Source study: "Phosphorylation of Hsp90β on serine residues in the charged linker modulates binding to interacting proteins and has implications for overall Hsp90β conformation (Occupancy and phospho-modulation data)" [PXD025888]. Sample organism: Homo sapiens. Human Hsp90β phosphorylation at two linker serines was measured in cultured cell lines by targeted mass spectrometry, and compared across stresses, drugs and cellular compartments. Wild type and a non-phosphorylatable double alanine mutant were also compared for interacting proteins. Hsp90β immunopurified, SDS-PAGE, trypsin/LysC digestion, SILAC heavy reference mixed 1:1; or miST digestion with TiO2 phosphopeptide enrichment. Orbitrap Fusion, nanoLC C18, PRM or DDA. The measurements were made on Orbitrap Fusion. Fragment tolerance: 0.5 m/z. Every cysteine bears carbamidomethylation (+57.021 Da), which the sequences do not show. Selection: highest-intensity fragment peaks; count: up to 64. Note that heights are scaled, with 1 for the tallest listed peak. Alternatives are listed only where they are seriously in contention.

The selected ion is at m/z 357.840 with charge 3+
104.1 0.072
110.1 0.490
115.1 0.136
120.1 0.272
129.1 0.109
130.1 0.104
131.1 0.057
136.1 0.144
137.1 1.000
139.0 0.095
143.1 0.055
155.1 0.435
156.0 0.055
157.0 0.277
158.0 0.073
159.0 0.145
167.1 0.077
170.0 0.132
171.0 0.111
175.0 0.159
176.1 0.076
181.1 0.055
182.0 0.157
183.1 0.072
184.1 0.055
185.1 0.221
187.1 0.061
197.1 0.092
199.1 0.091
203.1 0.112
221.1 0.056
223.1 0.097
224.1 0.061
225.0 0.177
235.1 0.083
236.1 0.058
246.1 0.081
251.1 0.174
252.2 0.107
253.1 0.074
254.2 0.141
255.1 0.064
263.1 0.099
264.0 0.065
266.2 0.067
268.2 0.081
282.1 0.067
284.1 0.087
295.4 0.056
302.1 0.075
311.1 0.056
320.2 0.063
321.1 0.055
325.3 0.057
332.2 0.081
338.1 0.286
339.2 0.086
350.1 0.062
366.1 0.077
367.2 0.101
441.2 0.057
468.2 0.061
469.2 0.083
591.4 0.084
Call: SDM[+15.9949]MSHLVK[+8.0142]
Probability: 90%
Close rivals: SDMM[+15.9949]SHLVK[+8.0142], 5%
Positional isomers that this scan does not fully resolve.
Bond coverage: 5 of 8; From protein: DNA replication licensing factor MCM5 (MCM5, P33992); Stretches of unproven order: S1-D2, M3-M4, S5-H6
Fragment assignments for the first candidate:
104.1 0.072 "Imm-M"
110.1 0.490 "Imm-H"
115.1 0.136 "unassigned"
120.1 0.272 "unassigned"
129.1 0.109 "unassigned"
130.1 0.104 "unassigned"
131.1 0.057 "unassigned"
136.1 0.144 "unassigned"
137.1 1.000 "y1-H2O"
139.0 0.095 "unassigned"
143.1 0.055 "unassigned"
155.1 0.435 "y1"
156.0 0.055 "unassigned"
157.0 0.277 "unassigned"
158.0 0.073 "unassigned"
159.0 0.145 "unassigned"
167.1 0.077 "unassigned"
170.0 0.132 "unassigned"
171.0 0.111 "unassigned"
175.0 0.159 "a2"
176.1 0.076 "unassigned"
181.1 0.055 "unassigned"
182.0 0.157 "unassigned"
183.1 0.072 "unassigned"
184.1 0.055 "unassigned"
185.1 0.221 "b2-H2O"
187.1 0.061 "unassigned"
197.1 0.092 "unassigned"
199.1 0.091 "unassigned"
203.1 0.112 "b2"
221.1 0.056 "unassigned"
223.1 0.097 "unassigned"
224.1 0.061 "unassigned"
225.0 0.177 "unassigned"
235.1 0.083 "unassigned"
236.1 0.058 "unassigned"
246.1 0.081 "unassigned"
251.1 0.174 "unassigned"
252.2 0.107 "unassigned"
253.1 0.074 "unassigned"
254.2 0.141 "y2"
255.1 0.064 "unassigned"
263.1 0.099 "unassigned"
264.0 0.065 "unassigned"
266.2 0.067 "unassigned"
268.2 0.081 "unassigned"
282.1 0.067 "unassigned"
284.1 0.087 "unassigned"
295.4 0.056 "unassigned"
302.1 0.075 "unassigned"
311.1 0.056 "unassigned"
320.2 0.063 "unassigned"
321.1 0.055 "unassigned"
325.3 0.057 "unassigned"
332.2 0.081 "unassigned"
338.1 0.286 "unassigned"
339.2 0.086 "unassigned"
350.1 0.062 "unassigned"
366.1 0.077 "unassigned"
367.2 0.101 "y3"
441.2 0.057 "unassigned"
468.2 0.061 "unassigned"
469.2 0.083 "unassigned"
591.4 0.084 "y5"